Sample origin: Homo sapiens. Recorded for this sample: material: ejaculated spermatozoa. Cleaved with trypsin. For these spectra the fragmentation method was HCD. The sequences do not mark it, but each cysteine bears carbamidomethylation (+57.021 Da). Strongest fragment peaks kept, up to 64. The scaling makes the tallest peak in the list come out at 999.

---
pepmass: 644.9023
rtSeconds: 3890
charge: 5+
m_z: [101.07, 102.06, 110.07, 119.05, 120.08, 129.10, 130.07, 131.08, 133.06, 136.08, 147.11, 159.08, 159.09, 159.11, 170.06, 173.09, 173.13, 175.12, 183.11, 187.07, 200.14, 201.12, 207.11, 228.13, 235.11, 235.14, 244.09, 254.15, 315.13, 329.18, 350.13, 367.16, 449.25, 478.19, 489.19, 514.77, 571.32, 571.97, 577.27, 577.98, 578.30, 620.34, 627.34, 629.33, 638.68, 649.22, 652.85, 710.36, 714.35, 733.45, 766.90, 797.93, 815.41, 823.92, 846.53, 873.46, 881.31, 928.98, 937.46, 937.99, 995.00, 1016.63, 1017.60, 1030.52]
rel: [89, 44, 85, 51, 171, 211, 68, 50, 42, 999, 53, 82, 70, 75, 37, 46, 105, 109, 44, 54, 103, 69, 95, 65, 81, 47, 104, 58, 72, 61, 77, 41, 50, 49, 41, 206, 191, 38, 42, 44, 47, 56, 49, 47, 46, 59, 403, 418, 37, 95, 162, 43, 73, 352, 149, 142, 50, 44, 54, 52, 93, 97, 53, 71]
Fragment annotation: [(175.12, "y(1)"), (449.25, "y(7) 2+"), (514.77, "y(8) 2+"), (571.32, "y(9) 2+"), (652.85, "y(10) 2+"), (710.36, "y(11) 2+"), (766.90, "y(12) 2+"), (823.92, "y(13) 2+"), (873.46, "y(14) 2+"), (995.00, "y(16) 2+"), (1030.52, "y(17) 2+"), (159.08, "b(2)"), (489.19, "b(5)"), (649.22, "b(6)"), (815.41, "y(13)-NH3 2+"), (928.98, "y(15)-NH3 2+"), (881.31, "b(8)-H2O"), (131.08, "a(2)"), (187.07, "internal AD"), (200.14, "internal QV-CO"), (207.11, "internal YA-CO"), (228.13, "internal QV"), (235.11, "internal YA"), (244.09, "internal EN"), (315.13, "internal ADQ"), (350.13, "internal YAD"), (478.19, "internal YADQ"), (101.07, "Q immonium"), (102.06, "E immonium"), (136.08, "Y immonium")]
Likeliest peptide: ASSENCYSVYADQVNIDYLMNRPQNLR, firm
Mods: only the fixed ones | Calculated monoisotopic mass: 3219.4713 Da | Intensity explained: 66% | Cleavages seen: 14 of 26 | Protein match: A-kinase anchor protein 4 (AKAP4, Q5JQC9) | Residues: 150-176 | Measured neutral mass: 3219.475 Da | Order not shown by the fragments: A1-S2, S3-N5, Y7-Y10, D12-Q13, N21-L26